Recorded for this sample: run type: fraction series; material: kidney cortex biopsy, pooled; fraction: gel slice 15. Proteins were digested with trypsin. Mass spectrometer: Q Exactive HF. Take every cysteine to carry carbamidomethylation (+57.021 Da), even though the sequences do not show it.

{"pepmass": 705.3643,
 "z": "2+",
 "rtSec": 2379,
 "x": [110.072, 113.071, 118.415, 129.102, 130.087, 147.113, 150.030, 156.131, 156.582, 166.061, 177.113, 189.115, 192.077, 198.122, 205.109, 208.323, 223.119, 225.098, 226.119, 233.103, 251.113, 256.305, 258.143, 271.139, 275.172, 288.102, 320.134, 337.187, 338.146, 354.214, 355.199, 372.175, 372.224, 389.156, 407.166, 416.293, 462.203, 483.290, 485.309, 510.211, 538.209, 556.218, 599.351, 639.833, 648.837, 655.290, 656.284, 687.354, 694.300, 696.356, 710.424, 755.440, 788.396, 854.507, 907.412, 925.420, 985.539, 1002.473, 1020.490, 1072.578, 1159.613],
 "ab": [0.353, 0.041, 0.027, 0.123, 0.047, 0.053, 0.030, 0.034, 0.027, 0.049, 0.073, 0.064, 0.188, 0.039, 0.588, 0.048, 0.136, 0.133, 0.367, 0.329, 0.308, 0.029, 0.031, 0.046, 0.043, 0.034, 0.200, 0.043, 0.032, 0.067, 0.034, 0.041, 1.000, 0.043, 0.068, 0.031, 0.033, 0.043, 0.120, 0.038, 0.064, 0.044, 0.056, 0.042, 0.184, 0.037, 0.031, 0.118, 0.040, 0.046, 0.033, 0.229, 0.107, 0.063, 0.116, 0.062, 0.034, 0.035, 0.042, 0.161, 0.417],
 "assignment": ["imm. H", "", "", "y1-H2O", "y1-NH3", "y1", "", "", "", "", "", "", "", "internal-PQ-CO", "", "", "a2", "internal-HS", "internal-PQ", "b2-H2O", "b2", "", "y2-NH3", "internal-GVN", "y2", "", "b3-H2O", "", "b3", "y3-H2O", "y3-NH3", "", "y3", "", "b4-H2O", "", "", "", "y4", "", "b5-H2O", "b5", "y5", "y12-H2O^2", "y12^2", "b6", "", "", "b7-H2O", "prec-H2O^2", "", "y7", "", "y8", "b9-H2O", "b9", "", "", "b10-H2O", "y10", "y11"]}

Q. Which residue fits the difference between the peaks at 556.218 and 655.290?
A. Gap 99.072: valine (V), residue mass 99.068.

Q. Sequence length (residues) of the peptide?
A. It contains 13 residues.

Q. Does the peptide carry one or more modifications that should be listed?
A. Yes, report acetylation on the N-terminus.

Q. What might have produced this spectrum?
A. (+42.01)-AHSSMVGVNLPQK (confidence 90%)

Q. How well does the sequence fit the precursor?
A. By calculation the m/z is 705.3639, which means an error of +0.5 ppm.

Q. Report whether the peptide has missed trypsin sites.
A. Missed cleavages: none.

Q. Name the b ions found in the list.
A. b2, b3, b5, b6 and b9.